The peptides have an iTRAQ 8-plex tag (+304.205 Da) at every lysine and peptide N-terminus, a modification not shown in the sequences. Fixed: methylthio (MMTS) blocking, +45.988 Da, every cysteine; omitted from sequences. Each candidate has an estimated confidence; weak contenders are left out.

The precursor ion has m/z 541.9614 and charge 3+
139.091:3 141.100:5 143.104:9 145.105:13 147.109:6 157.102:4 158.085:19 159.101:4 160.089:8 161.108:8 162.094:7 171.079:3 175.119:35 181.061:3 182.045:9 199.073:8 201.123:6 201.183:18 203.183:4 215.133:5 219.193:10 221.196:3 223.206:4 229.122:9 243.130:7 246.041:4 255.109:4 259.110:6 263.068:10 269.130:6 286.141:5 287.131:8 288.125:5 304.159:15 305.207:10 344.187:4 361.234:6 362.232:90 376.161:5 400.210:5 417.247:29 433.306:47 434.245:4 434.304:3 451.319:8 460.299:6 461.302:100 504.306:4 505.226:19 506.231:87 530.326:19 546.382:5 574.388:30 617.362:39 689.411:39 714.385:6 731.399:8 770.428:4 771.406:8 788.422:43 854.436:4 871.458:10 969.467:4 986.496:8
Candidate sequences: {"GVIDM[Oxidation]GNSLIER": "high, 99%"}
Modified residues: oxidation on M5 | Elemental formula: C61[13C]7H118N19[15N]O23S | Explained intensity: 60% | Bonds covered: 11 of 11 | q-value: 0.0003 | Species: Homo sapiens | Precursor neutral mass: 1622.862 Da | Stretches of unproven order: none
Matched peaks: 175.119 -> y(1)+ | 304.159 -> y(2)+ | 417.247 -> y(3)+ | 530.326 -> y(4)+ | 617.362 -> y(5)+ | 731.399 -> y(6)+ | 788.422 -> y(7)+ | 362.232 -> b(1)+ | 461.302 -> b(2)+ | 574.388 -> b(3)+ | 689.411 -> b(4)+ | 287.131 -> y(2)-NH3+ | 714.385 -> y(6)-NH3+ | 771.406 -> y(7)-NH3+ | 871.458 -> y(8)-CH4SO+ | 433.306 -> a(2)+ | 546.382 -> a(3)+ | 201.123 -> internal SL | 243.130 -> internal IE | 263.068 -> internal DM[Oxidation]

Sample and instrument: Organism(s): Homo sapiens. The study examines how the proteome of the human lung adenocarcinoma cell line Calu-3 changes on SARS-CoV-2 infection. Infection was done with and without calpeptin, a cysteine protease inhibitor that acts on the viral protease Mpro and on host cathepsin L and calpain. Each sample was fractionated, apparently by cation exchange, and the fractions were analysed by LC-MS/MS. Sample details: strain: Calu-3; material: cells. The peptides result from digestion with trypsin. The spectra were recorded on TripleTOF 5600.